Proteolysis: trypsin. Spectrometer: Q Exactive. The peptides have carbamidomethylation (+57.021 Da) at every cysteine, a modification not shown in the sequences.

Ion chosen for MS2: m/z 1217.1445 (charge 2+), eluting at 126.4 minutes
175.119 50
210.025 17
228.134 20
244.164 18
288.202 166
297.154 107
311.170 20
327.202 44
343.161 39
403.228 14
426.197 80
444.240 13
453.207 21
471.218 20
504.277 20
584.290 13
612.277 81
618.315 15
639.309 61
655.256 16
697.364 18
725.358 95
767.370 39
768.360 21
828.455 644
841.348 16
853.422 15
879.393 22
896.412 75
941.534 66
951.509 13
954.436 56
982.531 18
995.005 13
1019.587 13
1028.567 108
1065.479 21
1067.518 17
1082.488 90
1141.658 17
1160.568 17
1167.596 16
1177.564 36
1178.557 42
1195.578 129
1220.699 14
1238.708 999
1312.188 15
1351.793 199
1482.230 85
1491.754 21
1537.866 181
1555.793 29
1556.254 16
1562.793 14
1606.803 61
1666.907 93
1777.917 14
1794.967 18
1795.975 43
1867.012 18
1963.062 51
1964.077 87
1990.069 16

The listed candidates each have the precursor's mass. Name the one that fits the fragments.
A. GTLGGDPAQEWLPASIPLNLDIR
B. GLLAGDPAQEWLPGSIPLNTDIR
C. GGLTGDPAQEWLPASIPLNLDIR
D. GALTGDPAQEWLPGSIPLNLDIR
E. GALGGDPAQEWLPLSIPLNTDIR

Answer: E
Totals of matched b and y ions: 3 for A, 8 for B, 4 for C, 3 for D and 21 for E.

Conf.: confident, 99%
Matched peaks: 1238.708 y11, 828.455 y7, 1351.793 y12, 1537.866 y13, 288.202 y2, 1195.578 b12, 1028.567 y9, 297.154 internal PAQ, 725.358 internal PAQEWL, 1666.907 y14, 1082.488 b11, 1964.077 y17 13C, 612.277 internal PAQEW, 426.197 internal PAQE, 896.412 b10, 941.534 y8, 639.309 b8, 1963.062 y17, 175.119 y1, 1178.557 b12-NH3, 343.161 internal LGGD, 767.370 b9, 1177.564 b12-H2O, 879.393 b10-NH3, 453.207 b6-H2O, 471.218 b6, 228.134 internal LN, 504.277 y4, 1794.967 y15, 1141.658 y10, 618.315 y5, 1220.699 y11-H2O, 403.228 y3